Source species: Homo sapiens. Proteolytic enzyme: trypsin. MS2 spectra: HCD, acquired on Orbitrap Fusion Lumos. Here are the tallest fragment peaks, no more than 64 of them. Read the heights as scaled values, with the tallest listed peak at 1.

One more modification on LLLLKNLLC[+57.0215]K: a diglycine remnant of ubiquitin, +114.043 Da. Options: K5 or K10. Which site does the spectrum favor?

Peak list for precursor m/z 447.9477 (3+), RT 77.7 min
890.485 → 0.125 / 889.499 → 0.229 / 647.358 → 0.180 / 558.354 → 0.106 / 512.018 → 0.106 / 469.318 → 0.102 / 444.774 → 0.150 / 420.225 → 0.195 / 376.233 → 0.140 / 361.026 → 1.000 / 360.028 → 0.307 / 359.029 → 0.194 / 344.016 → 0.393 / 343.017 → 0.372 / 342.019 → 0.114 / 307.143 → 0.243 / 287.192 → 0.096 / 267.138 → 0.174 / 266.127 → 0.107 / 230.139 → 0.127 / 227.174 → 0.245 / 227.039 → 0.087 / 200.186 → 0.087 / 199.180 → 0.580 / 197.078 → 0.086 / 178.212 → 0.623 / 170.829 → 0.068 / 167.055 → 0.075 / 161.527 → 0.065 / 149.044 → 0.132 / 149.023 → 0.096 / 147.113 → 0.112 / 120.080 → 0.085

The fragment evidence, y1+ at 147.113, y2+ at 307.143 and y3+ at 420.225, agrees with K5 but not with K10. The modified residue is K5: LLLLK[+114.0429]NLLC[+57.0215]K.

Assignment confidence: confident, 99%
Assigned peaks:
  199.18 a2+
  227.17 b2+
  307.14 y2+
  889.50 y6+
  420.23 y3+
  647.36 y5+
  147.11 y1+
  200.19 a2+ isotope